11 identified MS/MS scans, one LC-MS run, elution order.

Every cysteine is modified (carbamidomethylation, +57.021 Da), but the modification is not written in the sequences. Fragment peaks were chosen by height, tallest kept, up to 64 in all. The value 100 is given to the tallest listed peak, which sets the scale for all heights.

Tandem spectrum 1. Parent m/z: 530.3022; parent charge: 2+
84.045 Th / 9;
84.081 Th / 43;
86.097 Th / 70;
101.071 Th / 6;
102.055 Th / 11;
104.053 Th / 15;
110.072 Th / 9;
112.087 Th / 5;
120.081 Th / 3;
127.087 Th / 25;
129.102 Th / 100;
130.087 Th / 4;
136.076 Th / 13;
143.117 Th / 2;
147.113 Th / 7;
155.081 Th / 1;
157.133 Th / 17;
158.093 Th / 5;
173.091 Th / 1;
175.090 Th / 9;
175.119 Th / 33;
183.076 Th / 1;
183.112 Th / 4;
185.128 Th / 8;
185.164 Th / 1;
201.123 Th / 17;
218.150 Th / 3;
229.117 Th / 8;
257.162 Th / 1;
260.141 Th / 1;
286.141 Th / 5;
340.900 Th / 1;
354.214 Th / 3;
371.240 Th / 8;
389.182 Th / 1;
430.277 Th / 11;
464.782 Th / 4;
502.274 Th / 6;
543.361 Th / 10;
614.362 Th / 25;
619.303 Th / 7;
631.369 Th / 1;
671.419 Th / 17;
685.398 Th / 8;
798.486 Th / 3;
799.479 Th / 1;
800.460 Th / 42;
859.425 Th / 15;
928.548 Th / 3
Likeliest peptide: MKEQLGVVR
Confidence: 0.99
Could also be: nothing close
Peaks accounted for:
mz,ion
84.05,immonium E-H2O
84.08,immonium K-NH3
86.10,immonium L/I
101.07,immonium Q
102.06,immonium E
104.05,immonium M
112.09,immonium R-NH3
158.09,y1-NH3
175.12,y1
257.16,y2-NH3
260.14,b2
389.18,b3
430.28,y4
464.78,y8++
543.36,y5
671.42,y6
800.46,y7
928.55,y8

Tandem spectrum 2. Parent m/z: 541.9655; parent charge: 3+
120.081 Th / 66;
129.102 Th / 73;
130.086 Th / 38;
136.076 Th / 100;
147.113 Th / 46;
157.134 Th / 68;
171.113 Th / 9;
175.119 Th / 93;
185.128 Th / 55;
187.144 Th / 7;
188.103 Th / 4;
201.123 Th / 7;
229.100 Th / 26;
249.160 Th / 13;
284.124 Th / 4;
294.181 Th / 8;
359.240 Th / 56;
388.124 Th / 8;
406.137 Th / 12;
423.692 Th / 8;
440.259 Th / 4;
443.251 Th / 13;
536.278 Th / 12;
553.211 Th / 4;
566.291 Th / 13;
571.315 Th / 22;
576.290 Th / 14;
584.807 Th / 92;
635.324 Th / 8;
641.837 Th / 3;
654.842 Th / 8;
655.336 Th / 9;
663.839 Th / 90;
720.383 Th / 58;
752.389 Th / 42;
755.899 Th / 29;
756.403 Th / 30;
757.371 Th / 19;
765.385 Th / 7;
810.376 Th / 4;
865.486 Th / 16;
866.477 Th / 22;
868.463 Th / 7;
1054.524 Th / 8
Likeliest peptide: IAIGTPGEASRPDAIR
Confidence: 0.99
Could also be: nothing close
Peaks accounted for:
mz,ion
157.13,a2
171.11,internal IG
175.12,y1
185.13,b2
284.12,internal PGE
359.24,y3
443.25,y8++
536.28,y10++
571.32,y5
576.29,y11-NH3++
584.81,y11++
635.32,y12++
654.84,y13-H2O++
655.34,y13-NH3++
663.84,y13++
720.38,y14++
755.90,y15++
756.40,y15++ 13C
868.46,y8-NH3
1054.52,y10-NH3

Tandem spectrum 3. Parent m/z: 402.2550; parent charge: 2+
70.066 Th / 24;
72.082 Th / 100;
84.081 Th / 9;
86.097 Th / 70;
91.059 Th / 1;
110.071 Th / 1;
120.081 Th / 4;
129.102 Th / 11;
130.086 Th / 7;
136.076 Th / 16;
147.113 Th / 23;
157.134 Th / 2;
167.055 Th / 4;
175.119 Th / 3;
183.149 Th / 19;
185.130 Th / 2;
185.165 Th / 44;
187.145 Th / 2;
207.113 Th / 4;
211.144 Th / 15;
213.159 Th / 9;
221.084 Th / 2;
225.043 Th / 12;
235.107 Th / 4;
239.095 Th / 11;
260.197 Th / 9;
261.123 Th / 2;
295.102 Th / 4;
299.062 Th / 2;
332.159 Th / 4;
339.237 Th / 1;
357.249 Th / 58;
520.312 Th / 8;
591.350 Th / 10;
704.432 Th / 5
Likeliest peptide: VLAYPLK
Confidence: 0.99
Could also be: nothing close
Peaks accounted for:
mz,ion
70.07,immonium P
72.08,immonium V
84.08,immonium K-NH3
86.10,immonium L/I
129.10,y1-H2O
130.09,y1-NH3
136.08,immonium Y
147.11,y1
157.13,internal LA-CO
183.15,internal PL-CO
185.13,internal LA
185.17,a2
207.11,internal AY-CO
211.14,internal PL
213.16,b2
235.11,internal AY
260.20,y2
261.12,internal YP
332.16,internal AYP
339.24,y3-H2O
357.25,y3
520.31,y4
591.35,y5
704.43,y6

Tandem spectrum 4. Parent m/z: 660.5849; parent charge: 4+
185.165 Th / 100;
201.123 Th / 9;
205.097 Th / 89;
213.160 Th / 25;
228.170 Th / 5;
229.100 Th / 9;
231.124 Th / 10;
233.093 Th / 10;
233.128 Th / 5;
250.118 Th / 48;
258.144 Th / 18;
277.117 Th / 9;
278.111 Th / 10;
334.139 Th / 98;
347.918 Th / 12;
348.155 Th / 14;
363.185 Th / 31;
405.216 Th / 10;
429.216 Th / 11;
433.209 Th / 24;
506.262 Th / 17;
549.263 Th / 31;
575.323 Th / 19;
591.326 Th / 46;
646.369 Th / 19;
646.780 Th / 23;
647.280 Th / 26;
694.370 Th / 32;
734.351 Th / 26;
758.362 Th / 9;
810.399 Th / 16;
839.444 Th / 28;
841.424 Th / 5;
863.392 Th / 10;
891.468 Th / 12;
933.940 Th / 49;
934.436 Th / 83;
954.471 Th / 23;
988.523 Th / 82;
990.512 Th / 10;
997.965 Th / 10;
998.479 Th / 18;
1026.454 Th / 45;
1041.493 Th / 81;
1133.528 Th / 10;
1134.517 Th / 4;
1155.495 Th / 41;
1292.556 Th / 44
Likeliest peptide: IVGFEVKPYSVKHEYEGQWSEK
Confidence: 0.90
Could also be: nothing close
Peaks accounted for:
mz,ion
185.17,a2
213.16,b2
258.14,y2-H2O
334.14,internal GFE
348.16,internal PYS
363.19,y3
433.21,internal VGFE
549.26,y4
575.32,internal PYSVK
646.78,y10++
647.28,y10++ 13C
734.35,y6
863.39,y7
933.94,y15++
934.44,y15++ 13C
1026.45,y8
1155.50,y9
1292.56,y10

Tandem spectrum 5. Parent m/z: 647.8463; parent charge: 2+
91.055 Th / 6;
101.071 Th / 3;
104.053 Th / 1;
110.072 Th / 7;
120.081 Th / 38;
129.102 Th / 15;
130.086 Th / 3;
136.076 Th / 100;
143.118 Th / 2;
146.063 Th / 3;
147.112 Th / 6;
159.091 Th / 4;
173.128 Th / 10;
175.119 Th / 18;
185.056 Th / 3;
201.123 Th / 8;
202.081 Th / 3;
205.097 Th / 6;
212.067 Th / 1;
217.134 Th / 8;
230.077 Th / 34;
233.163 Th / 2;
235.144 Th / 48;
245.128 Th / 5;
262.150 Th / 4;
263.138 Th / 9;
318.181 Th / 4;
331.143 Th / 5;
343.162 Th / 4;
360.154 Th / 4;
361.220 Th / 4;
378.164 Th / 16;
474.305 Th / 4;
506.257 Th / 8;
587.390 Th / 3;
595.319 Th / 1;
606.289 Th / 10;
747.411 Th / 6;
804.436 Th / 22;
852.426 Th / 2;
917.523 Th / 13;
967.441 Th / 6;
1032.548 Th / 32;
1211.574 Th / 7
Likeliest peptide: YVDLGCIIVSR
Confidence: 0.90
Could also be: YVDLGCILVSR (0.10)
Leucine and isoleucine cannot be told apart here.
Peaks accounted for for the leading candidate:
mz,ion
136.08,immonium Y
175.12,y1
235.14,a2
245.13,b2-H2O
262.15,y2
263.14,b2
331.14,internal LGC
360.15,b3-H2O
361.22,y3
378.16,b3
474.31,y4
587.39,y5
747.41,y6
804.44,y7
917.52,y8
1032.55,y9

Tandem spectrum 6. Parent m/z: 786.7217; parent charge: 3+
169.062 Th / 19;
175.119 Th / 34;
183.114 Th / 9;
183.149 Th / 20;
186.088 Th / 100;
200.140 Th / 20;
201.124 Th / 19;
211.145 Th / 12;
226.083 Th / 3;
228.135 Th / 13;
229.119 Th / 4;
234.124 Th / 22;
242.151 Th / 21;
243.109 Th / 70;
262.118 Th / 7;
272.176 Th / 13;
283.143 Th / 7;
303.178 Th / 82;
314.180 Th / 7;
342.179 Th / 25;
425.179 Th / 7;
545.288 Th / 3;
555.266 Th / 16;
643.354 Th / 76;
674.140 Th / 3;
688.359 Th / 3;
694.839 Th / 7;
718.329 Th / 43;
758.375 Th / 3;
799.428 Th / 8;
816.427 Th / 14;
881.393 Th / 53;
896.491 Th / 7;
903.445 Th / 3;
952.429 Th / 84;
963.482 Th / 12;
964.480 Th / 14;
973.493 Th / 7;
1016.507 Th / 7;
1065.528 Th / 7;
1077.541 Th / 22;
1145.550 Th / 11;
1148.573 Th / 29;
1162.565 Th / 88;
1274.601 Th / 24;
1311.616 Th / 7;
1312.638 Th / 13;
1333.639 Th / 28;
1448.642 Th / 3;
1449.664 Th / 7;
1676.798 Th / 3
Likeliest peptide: NAGVLQVDLDGNPIAYYHDQR
Confidence: 0.99
Could also be: nothing close
Peaks accounted for:
mz,ion
169.06,b2-NH3
175.12,y1
183.15,internal PI-CO
186.09,b2
200.14,internal QV-CO
201.12,internal DL-CO
211.15,internal PI
226.08,b3-NH3
228.14,internal QV
229.12,internal DL
242.15,internal LQ
243.11,b3
303.18,y2
342.18,b4
555.27,y4
718.33,y5
881.39,y6
952.43,y7
1145.55,y9-NH3
1162.57,y9
1333.64,y11
1448.64,y12

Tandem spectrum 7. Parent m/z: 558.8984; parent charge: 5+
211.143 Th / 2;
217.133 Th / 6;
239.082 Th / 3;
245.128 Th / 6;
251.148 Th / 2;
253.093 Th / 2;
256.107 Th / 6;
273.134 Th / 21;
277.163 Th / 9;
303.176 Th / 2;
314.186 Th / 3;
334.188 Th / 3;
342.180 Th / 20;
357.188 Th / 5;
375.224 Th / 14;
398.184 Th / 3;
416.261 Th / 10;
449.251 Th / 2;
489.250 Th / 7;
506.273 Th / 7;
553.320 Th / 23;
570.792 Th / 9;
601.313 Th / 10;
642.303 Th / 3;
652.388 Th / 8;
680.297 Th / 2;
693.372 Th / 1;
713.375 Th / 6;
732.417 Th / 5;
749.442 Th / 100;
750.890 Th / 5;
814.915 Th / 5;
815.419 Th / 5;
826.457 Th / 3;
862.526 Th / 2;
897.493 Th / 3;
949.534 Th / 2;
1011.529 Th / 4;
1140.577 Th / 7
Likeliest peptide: NWPPFFPLIHHDIANEIPVHLQR
Confidence: 0.90
Could also be: nothing close
Peaks accounted for:
mz,ion
211.14,internal PL
217.13,internal PF-CO
245.13,internal PF
251.15,internal IH
253.09,internal HD
273.13,a2
277.16,y4++
303.18,y2
334.19,internal PVH
342.18,internal PPF
375.22,y6++
398.18,b3
416.26,y3
489.25,internal PPFF
553.32,y4
642.30,b5
652.39,y5
713.38,internal PLIHHD
732.42,y6-NH3
749.44,y6
862.53,y7

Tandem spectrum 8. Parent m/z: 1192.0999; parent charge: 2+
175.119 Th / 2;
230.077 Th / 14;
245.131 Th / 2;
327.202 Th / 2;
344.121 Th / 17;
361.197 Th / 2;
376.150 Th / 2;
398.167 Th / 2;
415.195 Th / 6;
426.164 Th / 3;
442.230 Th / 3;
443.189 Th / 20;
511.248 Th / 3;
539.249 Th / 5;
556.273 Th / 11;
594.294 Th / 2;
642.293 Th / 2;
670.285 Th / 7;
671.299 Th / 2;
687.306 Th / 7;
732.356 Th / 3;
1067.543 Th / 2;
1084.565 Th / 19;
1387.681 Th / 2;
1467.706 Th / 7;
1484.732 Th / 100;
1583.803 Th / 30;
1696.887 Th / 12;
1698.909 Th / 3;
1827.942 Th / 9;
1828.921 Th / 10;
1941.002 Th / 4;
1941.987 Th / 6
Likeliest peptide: NDNVLMIVPSSEPLAAGWQWR
Confidence: 0.99
Could also be: nothing close
Peaks accounted for:
mz,ion
175.12,y1
230.08,b2
245.13,internal LM
327.20,internal NVL
344.12,b3
361.20,y2
415.20,a4
426.16,b4-NH3
442.23,internal DNVL
443.19,b4
539.25,b5-NH3
556.27,b5
670.29,b6-NH3
687.31,b6
732.36,y5
1067.54,y9-NH3
1084.57,y9
1387.68,y12
1467.71,y13-NH3
1484.73,y13
1583.80,y14
1696.89,y15
1827.94,y16
1941.00,y17

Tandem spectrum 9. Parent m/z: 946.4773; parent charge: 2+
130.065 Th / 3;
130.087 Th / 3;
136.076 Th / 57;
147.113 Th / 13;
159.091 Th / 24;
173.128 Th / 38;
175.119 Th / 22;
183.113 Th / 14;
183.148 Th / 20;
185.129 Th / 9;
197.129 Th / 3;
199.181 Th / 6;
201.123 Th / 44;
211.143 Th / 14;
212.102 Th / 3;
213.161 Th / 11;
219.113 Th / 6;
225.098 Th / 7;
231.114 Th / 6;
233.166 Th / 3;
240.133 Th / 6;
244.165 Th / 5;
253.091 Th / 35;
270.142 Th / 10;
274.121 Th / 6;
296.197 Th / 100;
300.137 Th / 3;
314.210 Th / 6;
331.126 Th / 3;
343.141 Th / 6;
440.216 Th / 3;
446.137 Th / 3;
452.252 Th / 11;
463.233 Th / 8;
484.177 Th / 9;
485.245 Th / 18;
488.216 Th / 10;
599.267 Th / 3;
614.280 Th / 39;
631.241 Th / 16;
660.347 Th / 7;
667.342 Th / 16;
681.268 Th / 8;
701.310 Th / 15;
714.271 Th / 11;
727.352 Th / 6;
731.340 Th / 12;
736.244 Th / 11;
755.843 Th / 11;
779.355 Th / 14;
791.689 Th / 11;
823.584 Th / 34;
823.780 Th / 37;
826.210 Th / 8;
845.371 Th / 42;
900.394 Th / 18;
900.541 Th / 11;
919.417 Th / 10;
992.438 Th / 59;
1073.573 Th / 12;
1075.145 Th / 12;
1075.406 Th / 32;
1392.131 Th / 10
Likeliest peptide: LSILSSWLFGSSHDTEL
Confidence: 0.90
Could also be: nothing close
Peaks accounted for:
mz,ion
159.09,immonium W
173.13,a2
183.11,b2-H2O
201.12,b2
296.20,b3-H2O
314.21,b3
614.28,y5
701.31,y6
845.37,y8
992.44,y9

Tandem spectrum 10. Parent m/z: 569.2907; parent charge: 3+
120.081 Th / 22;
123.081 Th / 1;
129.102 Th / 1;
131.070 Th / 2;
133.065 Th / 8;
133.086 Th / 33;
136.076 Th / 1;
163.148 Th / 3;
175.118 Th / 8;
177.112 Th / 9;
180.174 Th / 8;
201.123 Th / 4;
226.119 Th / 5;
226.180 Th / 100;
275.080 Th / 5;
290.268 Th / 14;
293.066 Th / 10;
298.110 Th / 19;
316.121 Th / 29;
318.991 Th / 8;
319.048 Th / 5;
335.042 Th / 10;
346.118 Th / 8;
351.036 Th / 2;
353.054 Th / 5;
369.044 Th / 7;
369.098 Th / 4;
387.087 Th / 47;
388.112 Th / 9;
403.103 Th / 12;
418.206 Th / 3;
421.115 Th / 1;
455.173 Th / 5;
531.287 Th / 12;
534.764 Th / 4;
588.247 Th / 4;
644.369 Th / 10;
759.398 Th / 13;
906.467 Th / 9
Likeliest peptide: NCALEVLFDLLNER
Confidence: 0.99
Could also be: nothing close
Peaks accounted for:
mz,ion
120.08,immonium F
175.12,y1
275.08,b2
346.12,b3
418.21,y3
531.29,y4
588.25,b5
644.37,y5
759.40,y6
906.47,y7

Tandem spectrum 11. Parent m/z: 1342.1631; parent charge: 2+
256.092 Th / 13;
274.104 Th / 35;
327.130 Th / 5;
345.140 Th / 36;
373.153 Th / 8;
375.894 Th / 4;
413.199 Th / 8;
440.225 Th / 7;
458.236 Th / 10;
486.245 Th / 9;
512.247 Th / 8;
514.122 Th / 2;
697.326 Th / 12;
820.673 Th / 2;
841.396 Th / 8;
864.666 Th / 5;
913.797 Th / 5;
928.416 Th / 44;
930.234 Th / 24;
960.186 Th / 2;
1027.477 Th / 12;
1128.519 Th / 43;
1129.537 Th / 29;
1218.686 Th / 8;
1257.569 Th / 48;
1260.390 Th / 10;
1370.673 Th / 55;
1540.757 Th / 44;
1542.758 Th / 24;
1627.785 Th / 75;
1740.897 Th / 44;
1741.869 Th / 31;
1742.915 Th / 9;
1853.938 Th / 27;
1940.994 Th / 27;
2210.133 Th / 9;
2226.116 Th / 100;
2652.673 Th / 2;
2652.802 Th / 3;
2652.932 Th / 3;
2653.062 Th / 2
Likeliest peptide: GTDALPGMSLLSGLLETVSGSGQSYSR
Confidence: 0.99
Could also be: nothing close
Peaks accounted for:
mz,ion
256.09,b3-H2O
274.10,b3
327.13,b4-H2O
345.14,b4
373.15,internal PGMS
512.25,y4
697.33,y6
841.40,y8
928.42,y9
1027.48,y10
1128.52,y11
1257.57,y12
1370.67,y13
1540.76,y15
1627.79,y16
1740.90,y17
1853.94,y18
1940.99,y19
2226.12,y22

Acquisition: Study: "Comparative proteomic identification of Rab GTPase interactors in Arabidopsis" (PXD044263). Taxonomy: Arabidopsis thaliana. For digestion, trypsin was used. The instrument in this experiment was Q Exactive.